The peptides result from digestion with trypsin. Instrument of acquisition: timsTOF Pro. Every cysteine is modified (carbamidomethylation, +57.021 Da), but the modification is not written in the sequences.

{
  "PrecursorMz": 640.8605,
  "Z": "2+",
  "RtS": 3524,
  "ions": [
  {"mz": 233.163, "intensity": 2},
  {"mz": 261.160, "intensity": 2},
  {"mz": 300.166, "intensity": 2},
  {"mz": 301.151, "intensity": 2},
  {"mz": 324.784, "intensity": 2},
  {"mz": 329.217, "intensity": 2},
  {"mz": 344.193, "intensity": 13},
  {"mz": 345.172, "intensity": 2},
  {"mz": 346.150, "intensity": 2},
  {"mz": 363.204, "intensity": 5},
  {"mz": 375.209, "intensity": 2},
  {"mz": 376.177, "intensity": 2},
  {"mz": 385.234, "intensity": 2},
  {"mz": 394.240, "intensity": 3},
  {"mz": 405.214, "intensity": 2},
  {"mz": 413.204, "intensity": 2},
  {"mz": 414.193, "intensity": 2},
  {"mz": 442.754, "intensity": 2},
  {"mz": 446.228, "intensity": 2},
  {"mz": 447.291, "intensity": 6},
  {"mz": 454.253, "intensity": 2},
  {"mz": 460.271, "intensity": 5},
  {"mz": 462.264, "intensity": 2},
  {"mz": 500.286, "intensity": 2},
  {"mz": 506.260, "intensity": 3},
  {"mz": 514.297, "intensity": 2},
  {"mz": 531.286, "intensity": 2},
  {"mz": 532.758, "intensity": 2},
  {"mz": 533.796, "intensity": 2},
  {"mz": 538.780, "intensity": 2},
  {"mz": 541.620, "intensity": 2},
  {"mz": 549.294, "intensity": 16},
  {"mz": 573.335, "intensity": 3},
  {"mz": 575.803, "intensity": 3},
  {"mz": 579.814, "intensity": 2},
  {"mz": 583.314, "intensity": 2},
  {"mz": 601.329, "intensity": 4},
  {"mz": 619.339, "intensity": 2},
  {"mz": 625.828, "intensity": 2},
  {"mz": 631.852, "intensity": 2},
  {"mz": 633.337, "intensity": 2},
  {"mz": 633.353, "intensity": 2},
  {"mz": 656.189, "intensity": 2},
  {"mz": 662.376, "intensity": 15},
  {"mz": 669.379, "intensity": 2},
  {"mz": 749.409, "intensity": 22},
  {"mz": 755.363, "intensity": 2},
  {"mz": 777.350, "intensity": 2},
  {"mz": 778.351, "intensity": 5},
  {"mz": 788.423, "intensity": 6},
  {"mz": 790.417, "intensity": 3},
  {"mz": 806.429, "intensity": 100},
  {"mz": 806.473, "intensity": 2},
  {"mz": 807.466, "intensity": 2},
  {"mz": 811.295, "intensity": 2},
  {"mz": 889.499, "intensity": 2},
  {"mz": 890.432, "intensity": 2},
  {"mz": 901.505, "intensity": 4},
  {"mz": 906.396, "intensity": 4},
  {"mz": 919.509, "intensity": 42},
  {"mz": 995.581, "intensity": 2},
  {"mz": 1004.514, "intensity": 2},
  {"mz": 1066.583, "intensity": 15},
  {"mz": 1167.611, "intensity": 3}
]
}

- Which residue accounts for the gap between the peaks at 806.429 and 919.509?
  With a residue mass of 113.084, leucine or isoleucine (L/I) matches the gap of 113.080.

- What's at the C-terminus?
  Arginine (R)

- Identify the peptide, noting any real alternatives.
  LTFLGSLSSLSR
Certainty: near certain, 99%

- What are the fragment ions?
  233.163 int(FL-CO); 261.160 int(FL); 344.193 b3-H2O; 345.172 int(GSLS); 375.209 y7++; 462.264 y4; 514.297 b5-H2O; 531.286 y5-H2O; 533.796 y10++; 549.294 y5; 575.803 y11-NH3++; 601.329 b6-H2O; 619.339 b6; 631.852 precursor-H2O++; 662.376 y6; 749.409 y7; 788.423 y8-H2O; 806.429 y8; 901.505 y9-H2O; 919.509 y9; 1066.583 y10; 1167.611 y11

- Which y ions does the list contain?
  y4, y5, y6, y7, y8, y9, y10 and y11.

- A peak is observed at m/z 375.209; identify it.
  The signal at m/z 375.209 corresponds to y7++, namely the last 7 residues (SLSSLSR), charge 2+.